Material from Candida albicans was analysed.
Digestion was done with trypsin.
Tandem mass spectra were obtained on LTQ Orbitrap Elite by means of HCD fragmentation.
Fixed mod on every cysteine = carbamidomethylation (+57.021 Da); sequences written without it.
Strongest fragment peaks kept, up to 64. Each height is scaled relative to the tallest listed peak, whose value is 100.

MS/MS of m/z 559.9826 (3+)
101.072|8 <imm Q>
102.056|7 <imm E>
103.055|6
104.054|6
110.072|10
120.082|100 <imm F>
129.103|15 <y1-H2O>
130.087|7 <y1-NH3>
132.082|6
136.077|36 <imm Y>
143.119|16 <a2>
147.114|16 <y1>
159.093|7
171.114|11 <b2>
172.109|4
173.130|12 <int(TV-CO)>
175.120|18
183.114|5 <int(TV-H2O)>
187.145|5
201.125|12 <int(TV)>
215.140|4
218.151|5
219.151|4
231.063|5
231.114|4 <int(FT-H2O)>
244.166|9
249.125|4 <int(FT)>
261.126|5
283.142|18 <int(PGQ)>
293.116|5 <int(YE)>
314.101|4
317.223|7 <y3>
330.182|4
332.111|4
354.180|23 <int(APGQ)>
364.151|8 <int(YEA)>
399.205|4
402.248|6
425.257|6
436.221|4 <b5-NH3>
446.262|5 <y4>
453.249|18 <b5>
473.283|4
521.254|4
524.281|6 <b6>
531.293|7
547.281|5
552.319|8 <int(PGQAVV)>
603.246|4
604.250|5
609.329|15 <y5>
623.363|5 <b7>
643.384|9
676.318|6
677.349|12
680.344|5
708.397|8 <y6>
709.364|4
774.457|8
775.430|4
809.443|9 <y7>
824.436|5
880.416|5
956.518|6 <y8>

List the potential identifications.
  VAPGQAVVFTVYEAVK	confident

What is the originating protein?
Mitochondrial thiamine pyrophosphate carrier 1 (SFC1, A0A1D8PNY6), residues 279 to 294.

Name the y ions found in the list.
y1, y3, y4, y5, y6, y7 and y8.

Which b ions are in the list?
b2, b5, b6 and b7.